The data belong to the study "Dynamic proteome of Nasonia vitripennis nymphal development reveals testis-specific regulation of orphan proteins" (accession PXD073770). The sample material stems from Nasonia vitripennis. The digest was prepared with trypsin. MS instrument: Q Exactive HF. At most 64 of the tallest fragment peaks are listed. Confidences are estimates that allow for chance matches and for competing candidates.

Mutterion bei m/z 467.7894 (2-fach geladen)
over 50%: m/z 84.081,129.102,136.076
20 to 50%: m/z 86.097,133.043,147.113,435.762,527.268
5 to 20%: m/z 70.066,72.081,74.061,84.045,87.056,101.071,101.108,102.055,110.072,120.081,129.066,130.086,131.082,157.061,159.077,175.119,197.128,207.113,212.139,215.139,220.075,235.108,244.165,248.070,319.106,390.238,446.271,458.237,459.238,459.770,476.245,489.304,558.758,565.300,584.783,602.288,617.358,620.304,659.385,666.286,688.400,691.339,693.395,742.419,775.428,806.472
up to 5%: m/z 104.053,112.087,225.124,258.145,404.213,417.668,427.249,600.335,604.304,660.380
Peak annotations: 84.045 immonium E-H2O, 84.081 immonium K-NH3, 86.097 immonium L/I, 101.108 a1, 102.055 immonium E, 120.081 immonium F, 129.102 y1-H2O, 130.086 y1-NH3, 147.113 y1, 476.245 y4-H2O, 565.300 y5, 693.395 y6, 806.472 y7
Candidate peptides:
- KLKAEAFK: 99%
Elemental formula: C44H75N11O11
Mass error: -0.5 ppm
Intensity explained: 39%
Protein: Oligomycin sensitivity conferral protein (100117146, A0A7M6UP33)
Observed mass: 933.564 Da
Order not fixed by the main ion series: A4-F7